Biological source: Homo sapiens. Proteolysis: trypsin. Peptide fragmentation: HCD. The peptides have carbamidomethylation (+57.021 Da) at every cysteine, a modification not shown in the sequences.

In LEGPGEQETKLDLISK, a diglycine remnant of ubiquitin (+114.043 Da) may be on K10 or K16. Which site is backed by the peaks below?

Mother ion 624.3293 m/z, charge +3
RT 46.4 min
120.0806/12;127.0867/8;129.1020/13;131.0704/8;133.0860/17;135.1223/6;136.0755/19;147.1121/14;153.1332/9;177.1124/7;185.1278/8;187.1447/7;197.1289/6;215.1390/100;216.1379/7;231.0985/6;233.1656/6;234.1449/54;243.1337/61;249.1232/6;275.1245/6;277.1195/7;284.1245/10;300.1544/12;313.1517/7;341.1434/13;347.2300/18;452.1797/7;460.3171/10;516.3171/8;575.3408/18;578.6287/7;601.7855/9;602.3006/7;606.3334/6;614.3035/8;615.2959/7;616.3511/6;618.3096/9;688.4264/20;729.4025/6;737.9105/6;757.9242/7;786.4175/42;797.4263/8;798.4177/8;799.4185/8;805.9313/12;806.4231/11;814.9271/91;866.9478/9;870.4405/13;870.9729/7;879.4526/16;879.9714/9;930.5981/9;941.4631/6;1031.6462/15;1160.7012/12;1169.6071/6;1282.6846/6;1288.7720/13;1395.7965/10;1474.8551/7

On the basis of y2 at 234.1449, y5 at 575.3408 and y6 at 688.4264, the site that fits is K10, not K16. Position of the modification: K10. Written out: LEGPGEQETK[+114.0429]LDLISK.

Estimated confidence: 0.99
Ion assignments: y1 (147.11), y2 (234.14), y3 (347.23), y4 (460.32), y5 (575.34), y6 (688.43), y8(2+) (516.32), y12(2+) (737.91), y13(2+) (786.42), y14(2+) (814.93), y15(2+) (879.45), b2 (243.13), b3 (300.15), y1-H2O (129.10), y2-H2O (216.14), y14-H2O(2+) (805.93), y14-NH3(2+) (806.42), y15-H2O(2+) (870.44), a2 (215.14), int. ET (231.10), int. EGP (284.12), int. EGPG (341.14)